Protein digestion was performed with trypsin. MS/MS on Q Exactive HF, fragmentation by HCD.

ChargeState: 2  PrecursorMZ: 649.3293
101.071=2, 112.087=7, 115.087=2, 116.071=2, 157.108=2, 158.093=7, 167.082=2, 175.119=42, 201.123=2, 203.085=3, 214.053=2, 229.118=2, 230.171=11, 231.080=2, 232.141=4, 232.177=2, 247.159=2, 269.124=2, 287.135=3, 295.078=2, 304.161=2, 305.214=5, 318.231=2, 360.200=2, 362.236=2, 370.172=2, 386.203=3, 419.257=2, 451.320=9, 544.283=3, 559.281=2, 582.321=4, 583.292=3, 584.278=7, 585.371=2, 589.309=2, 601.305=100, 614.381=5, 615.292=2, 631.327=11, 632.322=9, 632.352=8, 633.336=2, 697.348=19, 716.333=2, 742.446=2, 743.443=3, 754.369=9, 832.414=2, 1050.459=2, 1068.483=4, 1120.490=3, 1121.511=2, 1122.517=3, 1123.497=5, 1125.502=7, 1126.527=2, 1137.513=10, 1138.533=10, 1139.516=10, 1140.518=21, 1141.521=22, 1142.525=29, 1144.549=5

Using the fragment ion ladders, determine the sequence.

With a charge of 2+, the precursor at m/z 649.3293 amounts to 1296.644 Da as a neutral molecule.

y ions read from the C-terminal end; the starting point is water plus a proton (19.018):
y1 175.119: +156.101 = R
y2 232.141: +57.022 = G
y3 360.200: +128.059 = Q
y5 544.283: +184.083 = tentatively P + S, order unknown
y6 601.305: +57.022 = G
y7 716.333: +115.028 = D
Remaining mass between the last y ion and MH+: 581.32 = tentatively N + Y, after taking off the terminal +304.21, order unknown

Beginning at a proton (1.007), read the b ions from the N-terminus:
b1 362.236: +361.229 = G with the terminal +304.21
b2 419.257: +57.021 = G
b3 582.321: +163.064 = Y
b4 697.348: +115.027 = D
b5 754.369: +57.021 = G

Combined: (+304.21)-GGYDG{184.083}QGR. These steps give only the mass of each gap.

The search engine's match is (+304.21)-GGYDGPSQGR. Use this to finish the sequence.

Gap 184.083 -> PS (184.085)
Calculated mass 1296.638 Da; observed 1296.644 Da.

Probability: 0.99
Ions assigned:
* 175.119 = y1
* 232.141 = y2
* 360.200 = y3
* 544.283 = y5
* 601.305 = y6
* 716.333 = y7
* 362.236 = b1
* 419.257 = b2
* 582.321 = b3
* 697.348 = b4
* 754.369 = b5
* 157.108 = y1-H2O
* 158.093 = y1-NH3
* 583.292 = y6-H2O
* 584.278 = y6-NH3
* 370.172 = GPSQ internal
* 101.071 = immonium Q
* 112.087 = immonium R-NH3
* 305.214 = tag ion